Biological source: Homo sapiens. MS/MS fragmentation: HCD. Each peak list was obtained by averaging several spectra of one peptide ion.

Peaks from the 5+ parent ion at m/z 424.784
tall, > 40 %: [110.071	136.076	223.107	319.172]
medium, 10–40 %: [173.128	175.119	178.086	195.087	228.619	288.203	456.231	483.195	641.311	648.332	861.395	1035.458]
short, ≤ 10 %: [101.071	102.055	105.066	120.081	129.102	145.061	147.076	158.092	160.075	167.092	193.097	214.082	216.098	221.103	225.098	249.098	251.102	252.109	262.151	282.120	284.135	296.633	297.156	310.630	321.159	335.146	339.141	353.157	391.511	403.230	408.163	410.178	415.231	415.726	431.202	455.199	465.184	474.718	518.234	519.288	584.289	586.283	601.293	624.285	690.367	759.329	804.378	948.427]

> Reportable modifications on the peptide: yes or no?
Nope.

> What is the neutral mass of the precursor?
A neutral mass of 2118.884 Da follows from (m/z − 1.00728) × 5.

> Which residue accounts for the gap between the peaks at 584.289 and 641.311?
Subtraction gives 57.022, which matches the residue mass of glycine (G) (57.021).

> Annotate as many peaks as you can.
175.12 (y1 +R), 262.15 (y2 +S), 319.17 (y3 +G), 456.23 (y4 +H), 228.62 (y4++), 584.29 (y5 +Q), 641.31 (y6 +G), 321.16 (y6++), 804.38 (y7 +Y), 861.40 (y8 +G), 431.20 (y8++), 948.43 (y9 +S), 474.72 (y9++), 1035.46 (y10 +S), 518.23 (y10++), 391.51 (y11+++ +H), 759.33 (y16++), 251.10 (b2 +SY), 158.09 (y1-NH3), 284.14 (y5-NH3++), 624.29 (y6-NH3), 223.11 (a2), 145.06 (int. GS), 167.09 (int. HG-CO), 195.09 (int. HG), 216.10 (int. SQ), 225.10 (int. HS), 282.12 (int. HGS), 335.15 (int. SQH-H2O), 339.14 (int. HGSG), 353.16 (int. SQH), 410.18 (int. SQHG), 101.07 (imm Q), 110.07 (imm H), 136.08 (imm Y)

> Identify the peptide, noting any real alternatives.
SYSQHGSGSGHSSGYGQHGSR, 99%

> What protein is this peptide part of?
Hornerin (HRNR, Q86YZ3), residues 1179 to 1199.

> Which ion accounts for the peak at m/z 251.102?
The signal at m/z 251.102 is annotated b2: the first 2 residues (SY), charge 1+.

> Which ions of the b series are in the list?
b2.

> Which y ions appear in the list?
y1, y2, y3, y4, y5, y6, y7, y8, y9, y10, y11 and y16.